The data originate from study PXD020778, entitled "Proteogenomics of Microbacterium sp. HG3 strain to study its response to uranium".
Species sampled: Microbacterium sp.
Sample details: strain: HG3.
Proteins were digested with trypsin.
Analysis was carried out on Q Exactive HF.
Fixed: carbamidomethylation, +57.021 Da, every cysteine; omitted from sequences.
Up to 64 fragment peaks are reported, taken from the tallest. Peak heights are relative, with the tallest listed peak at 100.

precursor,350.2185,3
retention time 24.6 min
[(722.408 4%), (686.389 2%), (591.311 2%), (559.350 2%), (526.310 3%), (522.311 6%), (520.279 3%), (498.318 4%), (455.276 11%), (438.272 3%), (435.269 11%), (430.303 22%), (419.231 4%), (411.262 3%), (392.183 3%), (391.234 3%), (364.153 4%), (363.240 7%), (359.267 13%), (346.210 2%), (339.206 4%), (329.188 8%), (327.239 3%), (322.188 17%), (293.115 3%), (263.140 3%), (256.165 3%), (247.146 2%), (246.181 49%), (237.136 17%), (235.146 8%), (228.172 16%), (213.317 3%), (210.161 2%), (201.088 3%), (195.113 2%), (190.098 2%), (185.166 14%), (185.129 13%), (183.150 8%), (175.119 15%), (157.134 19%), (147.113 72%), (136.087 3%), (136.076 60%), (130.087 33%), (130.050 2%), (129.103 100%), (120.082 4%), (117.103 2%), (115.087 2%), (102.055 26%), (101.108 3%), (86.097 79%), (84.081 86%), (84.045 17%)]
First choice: VKVYEAIVK, 0.99
PTMs: none; Error: +0.8 ppm; Intensity explained: 80%; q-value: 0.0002; Observed mass: 1047.634 Da; Order not shown by the fragments: V1-K2
Fragment matches: 147.113 -> y1, 246.181 -> y2, 359.267 -> y3, 430.303 -> y4, 559.350 -> y5, 722.408 -> y6, 228.172 -> b2, 327.239 -> b3, 129.103 -> y1-H2O, 130.087 -> y1-NH3, 210.161 -> b2-H2O, 157.134 -> int AI-CO, 185.129 -> int AI, 201.088 -> int EA, 235.146 -> int VY-CO, 263.140 -> int VY, 293.115 -> int YE, 364.153 -> int YEA, 391.234 -> int KVY, 392.183 -> int VYE, 520.279 -> int KVYE, 84.045 -> imm E-H2O, 84.081 -> imm K-NH3, 86.097 -> imm L/I, 101.108 -> imm K, 102.055 -> imm E, 136.076 -> imm Y